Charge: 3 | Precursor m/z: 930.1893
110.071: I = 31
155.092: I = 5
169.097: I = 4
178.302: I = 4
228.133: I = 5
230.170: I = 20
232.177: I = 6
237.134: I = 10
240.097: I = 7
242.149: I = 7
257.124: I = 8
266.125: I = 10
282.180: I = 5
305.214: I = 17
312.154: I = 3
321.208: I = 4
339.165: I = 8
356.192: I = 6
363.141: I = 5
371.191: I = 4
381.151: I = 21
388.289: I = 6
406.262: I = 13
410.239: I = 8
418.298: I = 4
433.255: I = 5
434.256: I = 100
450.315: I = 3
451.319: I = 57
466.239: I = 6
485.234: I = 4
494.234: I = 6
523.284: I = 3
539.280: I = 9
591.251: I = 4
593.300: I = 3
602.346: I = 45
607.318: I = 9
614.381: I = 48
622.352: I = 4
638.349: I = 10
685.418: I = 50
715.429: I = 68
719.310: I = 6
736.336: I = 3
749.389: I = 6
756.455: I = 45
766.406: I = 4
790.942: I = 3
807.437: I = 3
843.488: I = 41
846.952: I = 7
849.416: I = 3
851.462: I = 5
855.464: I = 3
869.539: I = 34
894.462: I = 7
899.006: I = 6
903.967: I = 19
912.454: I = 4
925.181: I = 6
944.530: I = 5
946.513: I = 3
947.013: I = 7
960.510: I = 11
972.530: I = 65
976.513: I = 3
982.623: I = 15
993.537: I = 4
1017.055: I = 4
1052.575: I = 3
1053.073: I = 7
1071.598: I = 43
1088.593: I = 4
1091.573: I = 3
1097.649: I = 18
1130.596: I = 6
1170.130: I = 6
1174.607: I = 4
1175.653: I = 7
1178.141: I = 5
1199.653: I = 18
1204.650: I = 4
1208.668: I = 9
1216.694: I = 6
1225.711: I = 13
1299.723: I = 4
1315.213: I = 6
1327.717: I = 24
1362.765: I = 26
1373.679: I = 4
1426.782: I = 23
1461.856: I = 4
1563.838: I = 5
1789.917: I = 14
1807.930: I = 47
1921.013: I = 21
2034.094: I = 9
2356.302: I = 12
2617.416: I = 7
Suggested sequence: (+304.21)-EPALQEVQQVHQDILAAYK(+304.21)
Confidence: high, 99%
PTMs: a TMTpro tag on the N-terminus and a TMTpro tag on K19 | Chemical formula: C113[13C]14H204N28[15N]4O37 | Precursor mass error: +1.6 ppm | Bond coverage: 17 of 18 | Source protein: Syncoilin (Sync, Q9EPM5) | Stretches of unproven order: P2-A3
Identified fragments: 110.07 (Imm-H), 169.10 (internal PA), 228.13 (internal VQ), 237.13 (internal VH), 242.15 (internal LQ), 257.12 (internal QQ), 266.13 (internal HQ), 282.18 (internal PAL), 305.21 (whole tag), 356.19 (internal VQQ), 371.19 (internal LQE), 381.15 (internal HQD), 406.26 (a1), 410.24 (internal PALQ), 434.26 (b1), 451.32 (y1), 485.23 (internal QEVQ), 494.23 (internal HQDI), 539.28 (internal PALQE), 602.35 (b3), 614.38 (y2), 638.35 (internal PALQEV), 685.42 (y3), 715.43 (b4), 756.46 (y4), 843.49 (b5), 869.54 (y5), 903.97 (b13^2), 944.53 (a6), 960.51 (b14^2), 972.53 (b6), 982.62 (y6), 1017.06 (b15^2), 1052.58 (b16^2), 1053.07 (b16^2 M+1), 1071.60 (b7), 1097.65 (y7), 1178.14 (y18^2), 1199.65 (b8), 1225.71 (y8), 1299.72 (a9), 1327.72 (b9), 1362.77 (y9), 1426.78 (b10), 1563.84 (b11)

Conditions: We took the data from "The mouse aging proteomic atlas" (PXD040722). Sampled organism(s): Mus musculus. Digestion was done with trypsin. Mass spectrometer: Orbitrap Fusion Lumos.